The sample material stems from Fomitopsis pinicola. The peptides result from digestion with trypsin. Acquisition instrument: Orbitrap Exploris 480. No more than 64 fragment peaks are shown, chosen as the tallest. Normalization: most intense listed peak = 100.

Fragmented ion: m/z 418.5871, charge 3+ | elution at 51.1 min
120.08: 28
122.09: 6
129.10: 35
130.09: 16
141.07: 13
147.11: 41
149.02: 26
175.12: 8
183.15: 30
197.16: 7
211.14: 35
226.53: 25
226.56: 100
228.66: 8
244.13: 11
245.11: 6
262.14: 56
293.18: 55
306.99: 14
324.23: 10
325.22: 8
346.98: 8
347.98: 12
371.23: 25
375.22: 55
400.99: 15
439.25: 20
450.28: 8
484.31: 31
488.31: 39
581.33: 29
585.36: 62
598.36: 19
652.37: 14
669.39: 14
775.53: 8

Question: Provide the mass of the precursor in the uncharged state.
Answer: 1252.739 Da, the result of (m/z minus 1.00728) times 3.

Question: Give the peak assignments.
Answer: 129.10 [y1-H2O]; 130.09 [y1-NH3]; 147.11 [y1]; 183.15 [int. PL-CO]; 211.14 [int. PL]; 244.13 [y2-H2O]; 245.11 [y2-NH3]; 262.14 [y2]; 293.18 [y5++]; 324.23 [int. PLL]; 371.23 [b3]; 375.22 [y3]; 439.25 [int. PLLD]; 484.31 [b4]; 488.31 [y4]; 581.33 [b5-NH3]; 585.36 [y5]; 598.36 [b5]; 669.39 [b6]

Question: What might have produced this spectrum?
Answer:
#1 KLEINAPLLDK, 99%

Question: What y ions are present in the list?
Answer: y1, y2, y3, y4 and y5.

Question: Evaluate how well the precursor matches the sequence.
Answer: The calculated m/z comes out at 418.5870, for an error of +0.3 ppm.